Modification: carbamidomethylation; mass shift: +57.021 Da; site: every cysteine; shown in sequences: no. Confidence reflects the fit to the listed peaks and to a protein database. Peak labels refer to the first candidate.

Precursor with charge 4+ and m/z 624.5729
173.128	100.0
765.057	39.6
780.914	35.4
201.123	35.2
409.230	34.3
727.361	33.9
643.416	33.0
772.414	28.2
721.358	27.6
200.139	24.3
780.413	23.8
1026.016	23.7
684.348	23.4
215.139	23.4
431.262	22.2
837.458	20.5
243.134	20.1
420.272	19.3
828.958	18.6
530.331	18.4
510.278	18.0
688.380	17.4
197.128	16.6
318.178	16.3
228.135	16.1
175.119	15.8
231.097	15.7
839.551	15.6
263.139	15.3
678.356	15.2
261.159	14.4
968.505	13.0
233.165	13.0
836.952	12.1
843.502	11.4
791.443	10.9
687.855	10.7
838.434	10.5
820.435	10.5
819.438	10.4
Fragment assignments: 780.914 b14 2+ | 409.230 y3 | 200.139 a2 | 510.278 y4 | 228.135 b2 | 175.119 y1 | 838.434 b15 2+
Likeliest peptide: NLAPHLDFIALHAFDFYTPHR
Confidence: strong
Runners-up: none
Formula: C119H167N31O29; Monoisotopic mass: 2494.2546 Da; Precursor error: +3.2 ppm; Cleavages seen: 6 of 20; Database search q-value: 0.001; Source protein: GH18 domain-containing protein (PSYICH_LOCUS14919, A0A9P0D8C6); Organism: Psylliodes chrysocephalus; Neutral mass: 2494.262 Da

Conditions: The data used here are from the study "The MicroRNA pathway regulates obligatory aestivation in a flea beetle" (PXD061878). Taxonomy: Psylliodes chrysocephalus. Recorded for this sample: material: whole body, adult females (pool of 4). The protease used was trypsin. How were the spectra acquired? On Q Exactive, using HCD.